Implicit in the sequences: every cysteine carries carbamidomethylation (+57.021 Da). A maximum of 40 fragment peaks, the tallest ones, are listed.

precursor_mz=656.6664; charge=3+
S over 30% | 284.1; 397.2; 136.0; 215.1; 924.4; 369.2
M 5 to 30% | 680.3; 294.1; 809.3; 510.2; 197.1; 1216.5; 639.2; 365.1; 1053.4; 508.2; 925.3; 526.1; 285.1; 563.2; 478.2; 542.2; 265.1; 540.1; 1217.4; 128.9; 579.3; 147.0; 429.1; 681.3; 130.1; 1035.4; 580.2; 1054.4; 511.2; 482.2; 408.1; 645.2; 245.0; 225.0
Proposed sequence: EIPADIIYEDETTLAFK
Match confidence: very high
PTMs: none
Formula: C90H138N18O31
Precursor error: -0.1 ppm
Share of listed intensity explained: 53%
Backbone bonds with an ion: 12 of 16
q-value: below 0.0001
Organism: Trichodesmium erythraeum
Observed mass: 1966.977 Da
Order not shown by the fragments: E1-D5
Marked peaks:
136.0 imm(Y)
215.1 a(2)
924.4 y(8)
680.3 y(6)
294.1 y(2)
809.3 y(7)
1216.5 y(10)
639.2 b(6)
365.1 y(3)
1053.4 y(9)
508.2 b(5)-H2O
925.3 y(8) iso1
526.1 b(5)
478.2 y(4)
1217.4 y(10) iso1
579.3 y(5)
147.0 y(1)
681.3 y(6) iso1
1035.4 y(9)-H2O
1054.4 y(9) iso1
645.2 b(11)++
225.0 b(2)-H2O

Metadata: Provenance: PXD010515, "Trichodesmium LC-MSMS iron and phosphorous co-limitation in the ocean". The sample material stems from Trichodesmium erythraeum IMS101. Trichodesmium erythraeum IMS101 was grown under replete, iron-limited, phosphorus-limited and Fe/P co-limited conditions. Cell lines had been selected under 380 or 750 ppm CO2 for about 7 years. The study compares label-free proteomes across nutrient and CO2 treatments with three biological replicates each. The sample: strain: IMS101. The protein sample was treated with trypsin for digestion. The instrument in this experiment was Orbitrap Fusion. MS2 resolution: low (0.5 m/z tolerance).